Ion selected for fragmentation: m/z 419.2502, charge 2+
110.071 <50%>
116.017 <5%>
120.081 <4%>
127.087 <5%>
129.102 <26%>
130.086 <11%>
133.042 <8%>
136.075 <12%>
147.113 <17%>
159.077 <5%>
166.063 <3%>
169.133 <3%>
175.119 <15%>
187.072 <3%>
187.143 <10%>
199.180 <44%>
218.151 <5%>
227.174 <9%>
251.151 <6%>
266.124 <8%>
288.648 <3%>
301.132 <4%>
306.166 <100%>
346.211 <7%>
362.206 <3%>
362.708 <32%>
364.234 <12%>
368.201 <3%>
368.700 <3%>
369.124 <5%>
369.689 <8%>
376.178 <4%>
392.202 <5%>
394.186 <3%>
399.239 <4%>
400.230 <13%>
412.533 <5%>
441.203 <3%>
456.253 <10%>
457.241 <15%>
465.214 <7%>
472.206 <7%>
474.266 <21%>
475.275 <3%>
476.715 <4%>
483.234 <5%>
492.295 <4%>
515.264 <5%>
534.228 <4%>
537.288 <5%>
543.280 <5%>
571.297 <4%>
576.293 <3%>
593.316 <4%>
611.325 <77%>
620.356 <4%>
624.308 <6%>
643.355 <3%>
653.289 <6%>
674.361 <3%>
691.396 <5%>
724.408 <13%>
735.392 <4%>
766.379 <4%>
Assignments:
- 147.113: y1 +K
- 218.151: y2 +A
- 346.211: y3 +Q
- 474.266: y4 +Q
- 611.325: y5 +H
- 306.166: y5^2
- 724.408: y6 +L
- 362.708: y6^2
- 227.174: b2 +LL
- 364.234: b3 +H
- 492.295: b4 +Q
- 620.356: b5 +Q
- 691.396: b6 +A
- 129.102: y1-H2O
- 130.086: y1-NH3
- 456.253: y4-H2O
- 457.241: y4-NH3
- 475.275: b4-NH3
- 674.361: b6-NH3
- 199.180: a2
- 251.151: internal LH
- 266.124: internal HQ
- 394.186: internal HQQ
- 110.071: Imm-H
Proposed peptide: LLHQQAK (confidence 0.99)
Modified residues: none
Chemical formula: C37H64N12O10
Explained intensity: 70%
Cleavages seen: 6 of 6
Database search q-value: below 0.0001
Source protein: Lactotransferrin (LTF, P02788)
Organism: Homo sapiens

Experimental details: Derived from Homo sapiens. Sample details: material: colon biopsy tissue; clinical group: severe ulcerative colitis; treatment: none (no infliximab history). The proteins underwent trypsin digestion. The mass spectrometer used was Orbitrap Exploris 480, with HCD as the fragmentation method.